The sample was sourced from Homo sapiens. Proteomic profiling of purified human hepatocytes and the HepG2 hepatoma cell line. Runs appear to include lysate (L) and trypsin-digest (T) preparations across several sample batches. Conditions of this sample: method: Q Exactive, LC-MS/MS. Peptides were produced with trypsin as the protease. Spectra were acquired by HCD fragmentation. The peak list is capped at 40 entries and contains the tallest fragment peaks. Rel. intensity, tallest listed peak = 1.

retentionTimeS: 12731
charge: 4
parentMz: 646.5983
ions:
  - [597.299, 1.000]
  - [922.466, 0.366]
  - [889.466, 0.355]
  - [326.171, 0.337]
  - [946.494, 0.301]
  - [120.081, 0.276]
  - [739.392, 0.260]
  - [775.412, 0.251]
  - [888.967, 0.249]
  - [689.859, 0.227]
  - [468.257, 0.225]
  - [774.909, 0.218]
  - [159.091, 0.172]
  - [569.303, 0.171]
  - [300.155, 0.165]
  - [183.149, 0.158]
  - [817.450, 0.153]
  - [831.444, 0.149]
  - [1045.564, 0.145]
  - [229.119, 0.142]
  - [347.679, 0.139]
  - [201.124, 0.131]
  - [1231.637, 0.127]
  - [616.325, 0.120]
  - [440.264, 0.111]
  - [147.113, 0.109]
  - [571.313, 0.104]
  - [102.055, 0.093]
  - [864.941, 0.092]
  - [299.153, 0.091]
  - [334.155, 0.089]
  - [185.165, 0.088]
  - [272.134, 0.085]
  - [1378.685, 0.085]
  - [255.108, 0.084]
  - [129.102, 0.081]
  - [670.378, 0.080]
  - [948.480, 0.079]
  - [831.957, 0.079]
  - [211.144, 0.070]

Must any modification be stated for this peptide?
No, none.

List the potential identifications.
DRPVEPLDLAVFWVEFVMRHK
Reliability: very likely

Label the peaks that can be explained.
597.30 b5 | 922.47 b8 | 889.47 y14²⁺ isotope | 326.17 int PVE | 946.49 y7 | 120.08 immonium F | 739.39 y11²⁺ | 775.41 y12²⁺ isotope | 888.97 y14²⁺ | 689.86 y10²⁺ | 468.26 b4 | 774.91 y12²⁺ | 159.09 immonium W | 569.30 a5 | 300.16 int DLA | 183.15 int PL-CO | 817.45 y6 | 831.44 y13²⁺ | 1045.56 y8 | 229.12 int VE | 347.68 b6²⁺ | 201.12 int VE-CO | 1231.64 y9 | 616.33 y9²⁺ | 440.26 a4 | 147.11 y1 | 571.31 y4 | 102.06 immonium E | 299.15 b5²⁺ | 334.16 int FW | 272.13 b2 | 255.11 b2-NH3 | 129.10 y1-H2O | 670.38 y5 | 948.48 b16-H2O²⁺ | 211.14 int PL

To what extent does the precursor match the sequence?
Taking 646.5940 as the calculated m/z, the error equals +6.7 ppm.

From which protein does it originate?
UDP-glucuronosyltransferase 1A7 (UGT1A7, Q9HAW7), residues 446 to 466 (other genes whose proteins hold it: 8).

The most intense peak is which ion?
That peak, m/z 597.299, is b5: the first 5 residues (DRPVE), charge 1+.